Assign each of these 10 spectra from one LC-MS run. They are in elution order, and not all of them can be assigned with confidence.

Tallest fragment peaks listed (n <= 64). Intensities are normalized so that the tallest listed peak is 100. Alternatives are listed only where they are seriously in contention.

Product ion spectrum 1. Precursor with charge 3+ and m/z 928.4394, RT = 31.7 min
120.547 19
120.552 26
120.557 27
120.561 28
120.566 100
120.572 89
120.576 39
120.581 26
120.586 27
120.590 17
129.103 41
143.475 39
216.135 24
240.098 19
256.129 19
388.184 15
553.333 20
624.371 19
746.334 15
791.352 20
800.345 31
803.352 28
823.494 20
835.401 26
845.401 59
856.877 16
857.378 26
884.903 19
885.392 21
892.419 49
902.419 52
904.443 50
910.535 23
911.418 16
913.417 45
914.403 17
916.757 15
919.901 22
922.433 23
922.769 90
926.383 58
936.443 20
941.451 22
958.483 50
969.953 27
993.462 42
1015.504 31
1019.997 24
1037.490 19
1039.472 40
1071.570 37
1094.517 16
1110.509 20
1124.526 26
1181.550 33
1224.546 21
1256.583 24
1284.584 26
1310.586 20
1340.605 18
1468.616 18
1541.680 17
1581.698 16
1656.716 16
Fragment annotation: 835.401 (y6), 892.419 (y7), 993.462 (y8), 1094.517 (y9), 1181.550 (y10), 1310.586 (y11), 856.877 (y15 2+), 913.417 (y16 2+), 969.953 (y17 2+), 1284.584 (y23 2+), 216.135 (b2), 746.334 (b7), 845.401 (b8), 958.483 (b9), 1071.570 (b10), 1039.472 (b20 2+), 129.103 (y1-H2O), 941.451 (b9-NH3), 922.433 (parent-H2O 3+), 922.769 (parent-NH3 3+), 857.378 (y15 2+ M+1)
Assignment: SKDSNDVVILNSNSESTTGEENK(+57.02)MK, probability 35%; else SKDSNDVVILNSNSESTTGEE(+57.02)NKMK, probability 15%; else SKDSNDVVILNSNSESTTGE(+57.02)ENKMK, probability 15%; else SKDSNDVVILNSNSESTTGEENKM(+57.02)K, probability 5%

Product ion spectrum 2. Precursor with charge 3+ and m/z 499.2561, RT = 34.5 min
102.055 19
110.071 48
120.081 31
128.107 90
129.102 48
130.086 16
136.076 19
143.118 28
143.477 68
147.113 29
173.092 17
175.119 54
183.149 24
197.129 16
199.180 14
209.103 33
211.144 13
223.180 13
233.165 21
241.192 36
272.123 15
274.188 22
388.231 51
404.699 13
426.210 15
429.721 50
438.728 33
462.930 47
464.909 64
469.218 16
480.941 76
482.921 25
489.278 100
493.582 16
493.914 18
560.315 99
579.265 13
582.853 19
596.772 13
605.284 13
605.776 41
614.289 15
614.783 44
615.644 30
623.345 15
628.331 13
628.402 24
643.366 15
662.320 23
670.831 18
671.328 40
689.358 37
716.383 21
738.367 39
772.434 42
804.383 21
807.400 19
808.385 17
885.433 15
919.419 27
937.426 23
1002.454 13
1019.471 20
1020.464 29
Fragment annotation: 175.119 (y1), 274.188 (y2), 388.231 (y3), 489.278 (y4), 560.315 (y5), 689.358 (y6), 804.383 (y7), 1019.471 (y9), 614.289 (y11 2+), 670.831 (y12 2+), 807.400 (b7), 1002.454 (y9-NH3), 605.284 (y11-H2O 2+), 605.776 (y11-NH3 2+), 662.320 (y12-NH3 2+), 919.419 (b8-NH3), 128.107 (a1), 241.192 (a2), 493.582 (parent-NH3 3+), 102.055 (immonium E), 110.071 (immonium H), 493.914 (parent-NH3 3+ M+1)
Assignment: (+42.01)-LLAHTNDEATNVR, probability 85%
Precursor error: +2.5 ppm
Bonds covered: 10 of 12
Source protein: Condensin complex subunit 1 (dpy-28, Q9U2M1)

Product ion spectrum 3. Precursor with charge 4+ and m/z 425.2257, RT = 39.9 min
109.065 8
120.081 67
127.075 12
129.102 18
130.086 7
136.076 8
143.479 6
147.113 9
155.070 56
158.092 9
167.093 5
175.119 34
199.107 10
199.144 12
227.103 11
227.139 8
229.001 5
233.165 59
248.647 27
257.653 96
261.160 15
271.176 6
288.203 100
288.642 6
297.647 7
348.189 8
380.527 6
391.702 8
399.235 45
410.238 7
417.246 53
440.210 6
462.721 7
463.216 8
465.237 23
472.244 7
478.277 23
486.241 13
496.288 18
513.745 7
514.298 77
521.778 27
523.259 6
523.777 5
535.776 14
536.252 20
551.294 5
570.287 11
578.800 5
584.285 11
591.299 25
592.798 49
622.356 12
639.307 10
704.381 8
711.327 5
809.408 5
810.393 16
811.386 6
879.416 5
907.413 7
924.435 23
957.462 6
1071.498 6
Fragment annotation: 175.119 (y1), 288.203 (y2), 417.246 (y3), 514.298 (y4), 257.653 (y4 2+), 261.160 (b2), 486.241 (b7 2+), 535.776 (b8 2+), 592.798 (b9 2+), 158.092 (y1-NH3), 271.176 (y2-NH3), 399.235 (y3-H2O), 496.288 (y4-H2O), 248.647 (y4-H2O 2+), 584.285 (b9-NH3 2+), 233.165 (a2), 348.189 (a3), 199.107 (internal PE-CO), 227.103 (internal PE), 440.210 (internal VNPE), 551.294 (internal DKIH(+57.02)), 120.081 (immonium F)
Assignment: LFDKIH(+57.02)C(+57.02)VNPEIR, probability 25%; else LFDK(+57.02)IHC(+57.02)VNPEIR, probability 25%; else (+57.02)-LFDKIHC(+57.02)VNPEIR, probability 10%; else LFD(+57.02)KIHC(+57.02)VNPEIR, probability 10%

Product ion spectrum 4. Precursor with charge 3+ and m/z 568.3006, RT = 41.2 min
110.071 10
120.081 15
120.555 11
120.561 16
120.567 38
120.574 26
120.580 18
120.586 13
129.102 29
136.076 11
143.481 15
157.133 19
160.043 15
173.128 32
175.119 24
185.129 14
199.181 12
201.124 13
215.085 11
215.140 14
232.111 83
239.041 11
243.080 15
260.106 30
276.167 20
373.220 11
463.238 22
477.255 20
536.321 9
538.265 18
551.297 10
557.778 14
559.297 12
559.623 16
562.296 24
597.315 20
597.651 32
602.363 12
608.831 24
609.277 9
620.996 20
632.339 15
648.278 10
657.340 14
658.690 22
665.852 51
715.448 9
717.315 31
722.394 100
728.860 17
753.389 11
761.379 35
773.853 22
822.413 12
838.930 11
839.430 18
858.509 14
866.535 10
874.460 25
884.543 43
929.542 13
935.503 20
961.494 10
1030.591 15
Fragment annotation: 175.119 (y1), 602.363 (y5), 715.448 (y6), 858.509 (y7), 929.542 (y8), 1030.591 (y9), 608.831 (y11 2+), 665.852 (y12 2+), 722.394 (y13 2+), 260.106 (b2), 657.340 (y12-NH3 2+), 232.111 (a2), 562.296 (parent-H2O 3+)
Assignment: C(+57.02)VLNGETAE(+14.02)IKEGIR, probability 90%
Precursor error: +4.7 ppm
Bonds covered: 9 of 14
Source protein: Condensin complex subunit 1 (dpy-28, Q9U2M1)

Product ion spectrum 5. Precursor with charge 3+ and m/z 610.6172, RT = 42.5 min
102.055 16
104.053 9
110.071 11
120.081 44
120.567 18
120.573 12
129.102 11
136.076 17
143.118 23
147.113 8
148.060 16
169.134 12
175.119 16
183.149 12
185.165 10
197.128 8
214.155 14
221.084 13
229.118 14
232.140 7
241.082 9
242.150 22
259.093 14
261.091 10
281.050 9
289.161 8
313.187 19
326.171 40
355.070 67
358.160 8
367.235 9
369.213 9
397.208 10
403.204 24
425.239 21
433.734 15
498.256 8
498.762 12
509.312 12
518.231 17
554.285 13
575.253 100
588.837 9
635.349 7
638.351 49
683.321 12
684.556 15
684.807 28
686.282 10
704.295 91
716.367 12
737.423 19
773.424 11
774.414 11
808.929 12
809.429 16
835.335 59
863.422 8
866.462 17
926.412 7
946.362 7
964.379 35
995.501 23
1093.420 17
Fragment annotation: 175.119 (y1), 289.161 (y2), 403.204 (y3), 518.231 (y4), 575.253 (y5), 704.295 (y6), 835.335 (y7), 964.379 (y8), 1093.420 (y9), 242.150 (b2), 313.187 (b3), 509.312 (b5), 638.351 (b6), 737.423 (b7), 866.462 (b8), 995.501 (b9), 686.282 (y6-H2O), 946.362 (y8-H2O), 143.118 (a1), 214.155 (a2), 169.134 (internal PV-CO), 197.128 (internal PV), 229.118 (internal VE), 241.082 (internal EE-H2O), 259.093 (internal EE), 261.091 (internal EM), 326.171 (internal PVE), 358.160 (internal EVE), 397.208 (internal APVE), 425.239 (internal PVEV), 554.285 (internal PVEVE), 683.321 (internal PVEVEE), 102.055 (immonium E), 104.053 (immonium M)
Assignment: (+57.02)-LAAPVEVEEMEGDNNR, probability 65%

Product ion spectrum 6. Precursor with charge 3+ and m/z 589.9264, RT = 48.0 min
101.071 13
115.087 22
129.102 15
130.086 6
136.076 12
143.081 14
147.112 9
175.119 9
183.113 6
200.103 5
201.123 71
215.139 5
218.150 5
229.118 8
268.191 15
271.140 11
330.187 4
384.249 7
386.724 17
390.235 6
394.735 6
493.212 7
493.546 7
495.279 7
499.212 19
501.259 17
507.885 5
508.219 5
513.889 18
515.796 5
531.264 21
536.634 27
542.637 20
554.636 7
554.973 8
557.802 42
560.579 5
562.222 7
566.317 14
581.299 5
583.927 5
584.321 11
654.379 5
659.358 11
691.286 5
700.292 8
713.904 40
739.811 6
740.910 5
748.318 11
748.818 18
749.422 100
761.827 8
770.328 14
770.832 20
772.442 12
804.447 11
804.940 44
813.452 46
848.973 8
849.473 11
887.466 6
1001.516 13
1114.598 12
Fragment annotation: 147.112 (y1), 218.150 (y2), 390.235 (y4), 394.735 (y7 2+), 515.796 (y9 2+), 770.328 (y13 2+), 513.889 (y13 3+), 229.118 (b2), 129.102 (y1-H2O), 130.086 (y1-NH3), 201.123 (a2), 583.927 (parent-H2O 3+), 770.832 (y13 2+ M+1)
Assignment: DIPDDEIEREITAAK, carrying an iron(III) ion in place of three protons (+52.911 Da) at an undetermined site, probability 40%

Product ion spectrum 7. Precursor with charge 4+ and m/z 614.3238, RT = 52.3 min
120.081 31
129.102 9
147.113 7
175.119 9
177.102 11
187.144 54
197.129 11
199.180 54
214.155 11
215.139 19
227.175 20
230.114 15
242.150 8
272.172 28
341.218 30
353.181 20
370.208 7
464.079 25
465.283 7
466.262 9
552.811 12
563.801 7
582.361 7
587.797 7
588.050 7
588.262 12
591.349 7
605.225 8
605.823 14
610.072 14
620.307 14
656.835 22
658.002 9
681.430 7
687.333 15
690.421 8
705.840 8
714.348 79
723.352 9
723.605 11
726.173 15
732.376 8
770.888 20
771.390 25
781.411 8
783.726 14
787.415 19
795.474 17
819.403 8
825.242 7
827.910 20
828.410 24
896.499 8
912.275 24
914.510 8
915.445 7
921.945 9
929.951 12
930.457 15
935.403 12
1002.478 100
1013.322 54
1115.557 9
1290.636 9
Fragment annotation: 147.113 (y1), 896.499 (y7), 563.801 (y9 2+), 656.835 (y11 2+), 714.348 (y12 2+), 770.888 (y13 2+), 827.910 (y14 2+), 929.951 (y16 2+), 620.307 (y16 3+), 242.150 (b2), 370.208 (b3), 914.510 (b8), 658.002 (b17 3+), 129.102 (y1-H2O), 705.840 (y12-NH3 2+), 819.403 (y14-NH3 2+), 353.181 (b3-NH3), 465.283 (b4-H2O), 466.262 (b4-NH3), 214.155 (a2), 610.072 (parent-NH3 4+), 120.081 (immonium F), 771.390 (y13 2+ M+1), 828.410 (y14 2+ M+1), 930.457 (y16 2+ M+1)
Assignment: QLQLLGFNIDADTEKREH(+57.02)AAK, probability 25%; else QLQLLGFNIDADTEK(+57.02)REHAAK, probability 25%; else QLQLLGFNIDADTEKRE(+57.02)HAAK, probability 10%; else QLQLLGFNIDADTE(+57.02)KREHAAK, probability 10%

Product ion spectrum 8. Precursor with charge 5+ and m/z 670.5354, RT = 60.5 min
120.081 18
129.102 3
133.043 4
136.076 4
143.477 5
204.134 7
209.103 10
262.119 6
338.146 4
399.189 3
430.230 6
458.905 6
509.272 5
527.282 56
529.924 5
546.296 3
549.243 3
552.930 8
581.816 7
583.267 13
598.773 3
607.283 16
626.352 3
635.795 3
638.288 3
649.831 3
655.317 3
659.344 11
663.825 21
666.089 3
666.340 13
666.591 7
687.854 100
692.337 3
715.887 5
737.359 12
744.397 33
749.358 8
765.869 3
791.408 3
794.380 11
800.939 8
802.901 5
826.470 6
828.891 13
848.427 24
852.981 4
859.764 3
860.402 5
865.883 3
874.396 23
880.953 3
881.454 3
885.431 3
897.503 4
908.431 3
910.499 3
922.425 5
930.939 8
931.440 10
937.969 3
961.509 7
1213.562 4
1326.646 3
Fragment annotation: none
Assignment: unknown

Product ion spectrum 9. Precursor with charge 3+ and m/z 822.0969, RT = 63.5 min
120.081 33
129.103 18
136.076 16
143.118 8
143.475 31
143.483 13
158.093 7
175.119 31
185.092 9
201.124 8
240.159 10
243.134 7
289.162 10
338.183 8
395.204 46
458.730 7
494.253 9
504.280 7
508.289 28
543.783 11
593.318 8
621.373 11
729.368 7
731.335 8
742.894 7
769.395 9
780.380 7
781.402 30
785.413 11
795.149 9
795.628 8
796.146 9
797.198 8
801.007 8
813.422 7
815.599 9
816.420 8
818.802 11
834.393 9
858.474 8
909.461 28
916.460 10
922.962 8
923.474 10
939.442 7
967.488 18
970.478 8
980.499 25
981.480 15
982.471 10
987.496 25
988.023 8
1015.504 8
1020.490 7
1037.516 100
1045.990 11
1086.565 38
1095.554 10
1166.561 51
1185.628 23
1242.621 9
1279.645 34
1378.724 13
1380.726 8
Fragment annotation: 175.119 (y1), 338.183 (y2), 395.204 (y3), 508.289 (y4), 621.373 (y5), 781.402 (y6), 909.461 (y7), 980.499 (y8), 1037.516 (y9), 1166.561 (y10), 1279.645 (y11), 1378.724 (y12), 785.413 (b7), 916.460 (b8), 458.730 (b8 2+), 987.496 (b9), 494.253 (b9 2+), 1086.565 (b10), 543.783 (b10 2+), 1185.628 (b11), 593.318 (b11 2+), 742.894 (b14 2+), 158.093 (y1-NH3), 1020.490 (y9-NH3), 1095.554 (y20-H2O 2+), 120.081 (b2-H2O 2+), 970.478 (b9-NH3), 816.420 (parent-NH3 3+), 201.124 (internal SI), 243.134 (internal LE), 136.076 (immonium Y)
Assignment: AK(+57.02)ASIQEMAVVLEGAQC(+57.02)IIGYR, probability 40%; else AKASIQE(+57.02)MAVVLEGAQC(+57.02)IIGYR, probability 15%; else (+57.02)-AKASIQEMAVVLEGAQC(+57.02)IIGYR, probability 10%

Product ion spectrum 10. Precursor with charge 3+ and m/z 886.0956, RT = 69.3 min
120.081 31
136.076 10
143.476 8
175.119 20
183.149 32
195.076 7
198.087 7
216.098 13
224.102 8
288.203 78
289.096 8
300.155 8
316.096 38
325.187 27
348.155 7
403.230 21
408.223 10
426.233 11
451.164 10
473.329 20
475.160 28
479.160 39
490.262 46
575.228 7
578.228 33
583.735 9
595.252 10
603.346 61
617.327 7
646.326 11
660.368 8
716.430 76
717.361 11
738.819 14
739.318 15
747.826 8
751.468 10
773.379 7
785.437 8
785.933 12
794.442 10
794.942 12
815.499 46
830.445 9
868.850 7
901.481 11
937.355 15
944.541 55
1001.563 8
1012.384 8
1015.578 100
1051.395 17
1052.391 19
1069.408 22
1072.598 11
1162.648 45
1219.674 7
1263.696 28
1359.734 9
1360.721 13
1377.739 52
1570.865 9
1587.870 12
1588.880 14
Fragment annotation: none
Assignment: no confident match

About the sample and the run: The sample was taken from Caenorhabditis elegans. Recombinant proteins cross-linked with 0.5 mM BS3, cross-linked bands excised from SDS-PAGE, in-gel trypsin digest; Vanquish Neo with 50 cm µPAC Neo column, 60 min gradient; Orbitrap Ascend DDA, stepped HCD. Sample conditions: treatment: BS3 cross-linking; dose: 0.5 mM BS3; extract: in-gel trypsin digest of cross-linked bands. The protease used was trypsin. MS used: Orbitrap Ascend.